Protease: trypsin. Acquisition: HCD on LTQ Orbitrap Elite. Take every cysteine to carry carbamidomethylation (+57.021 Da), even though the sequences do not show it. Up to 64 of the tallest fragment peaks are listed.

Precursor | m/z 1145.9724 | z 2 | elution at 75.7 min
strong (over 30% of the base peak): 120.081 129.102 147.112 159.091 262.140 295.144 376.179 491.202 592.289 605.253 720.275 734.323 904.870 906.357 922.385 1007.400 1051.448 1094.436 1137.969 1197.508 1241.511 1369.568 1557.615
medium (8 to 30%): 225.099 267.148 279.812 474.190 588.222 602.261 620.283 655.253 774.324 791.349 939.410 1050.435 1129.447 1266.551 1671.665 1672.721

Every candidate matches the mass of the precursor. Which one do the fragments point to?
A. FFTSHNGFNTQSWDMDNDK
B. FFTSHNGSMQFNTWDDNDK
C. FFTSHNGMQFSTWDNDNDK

Selected: C, FFTSHNGMQFSTWDNDNDK. In terms of matched b and y ions, the counts are 11 for A, 12 for B and 21 for C.

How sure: confident, 99%
What each peak is: 147.112 [y1], 262.140 [y2], 376.179 [y3], 491.202 [y4], 605.253 [y5], 720.275 [y6], 906.357 [y7], 1007.400 [y8], 1094.436 [y9], 1241.511 [y10], 1369.568 [y11], 1557.615 [y13], 1671.665 [y14], 904.870 [y15²⁺], 295.144 [b2], 620.283 [b5], 734.323 [b6], 791.349 [b7], 922.385 [b8], 1050.435 [b9], 1197.508 [b10], 129.102 [y1-H2O], 474.190 [y4-NH3], 588.222 [y5-NH3], 602.261 [b5-H2O], 774.324 [b7-NH3], 1266.551 [b11-H2O], 267.148 [a2], 592.289 [a5], 225.099 [int(SH)], 120.081 [imm. F], 159.091 [imm. W]